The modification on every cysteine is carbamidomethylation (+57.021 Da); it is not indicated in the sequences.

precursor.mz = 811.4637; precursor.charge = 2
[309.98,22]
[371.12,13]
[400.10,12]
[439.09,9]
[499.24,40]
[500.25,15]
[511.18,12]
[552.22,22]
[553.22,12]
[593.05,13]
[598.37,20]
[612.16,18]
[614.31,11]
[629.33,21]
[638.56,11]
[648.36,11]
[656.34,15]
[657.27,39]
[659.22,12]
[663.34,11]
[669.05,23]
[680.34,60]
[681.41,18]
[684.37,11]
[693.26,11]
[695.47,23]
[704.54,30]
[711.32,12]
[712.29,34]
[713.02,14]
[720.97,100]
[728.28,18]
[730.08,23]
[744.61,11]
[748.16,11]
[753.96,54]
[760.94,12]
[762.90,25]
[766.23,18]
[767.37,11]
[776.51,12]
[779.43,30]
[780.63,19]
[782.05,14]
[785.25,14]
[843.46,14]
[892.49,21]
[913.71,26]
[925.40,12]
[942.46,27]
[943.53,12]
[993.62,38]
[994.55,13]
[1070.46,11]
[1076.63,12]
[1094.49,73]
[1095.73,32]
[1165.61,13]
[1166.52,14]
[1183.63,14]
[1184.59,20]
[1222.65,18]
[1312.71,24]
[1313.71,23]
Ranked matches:
#1 DVANKTTLVKLEKY, 0.99
Cleavages seen: 13 of 13
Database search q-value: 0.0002
Source protein: Homoserine dehydrogenase (hom6, O94671)
Position in protein: 300-313
Organism: Schizosaccharomyces pombe
Precursor neutral mass: 1620.913 Da
Residues the ladder does not order: none
Labelled peaks:
* 720.97 = b13^2
* 1094.49 = y9
* 680.34 = y5
* 753.96 = y13^2
* 993.62 = y8
* 712.29 = b7-H2O
* 704.54 = y12^2
* 779.43 = y6
* 942.46 = b9
* 1312.71 = b12
* 669.05 = y11^2
* 1313.71 = b12 iso1
* 309.98 = y2
* 552.22 = y4
* 892.49 = y7
* 629.33 = b6
* 1222.65 = y10
* 681.41 = y5 iso1
* 612.16 = b6-NH3 or y10^2
* 843.46 = b8
* 1183.63 = b11
* 1165.61 = b11-H2O
* 994.55 = y8 iso1
* 925.40 = b9-NH3
* 511.18 = b5-NH3
* 943.53 = b9 iso1
* 400.10 = b4
* 1070.46 = b10
* 663.34 = y5-NH3
* 439.09 = y3

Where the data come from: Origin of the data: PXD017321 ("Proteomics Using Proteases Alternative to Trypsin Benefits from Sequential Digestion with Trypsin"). Sample species: Schizosaccharomyces pombe OY26. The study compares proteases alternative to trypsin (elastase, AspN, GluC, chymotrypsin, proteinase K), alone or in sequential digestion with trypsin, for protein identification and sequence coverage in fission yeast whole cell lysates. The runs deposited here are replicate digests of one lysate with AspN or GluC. Sample conditions: strain: oy26; material: whole cell lysate; extract: in-gel digest with AspN. The protease here was Asp-N. Data were collected with CID fragmentation on LTQ Orbitrap Elite. Fragment tolerance: 0.5 m/z.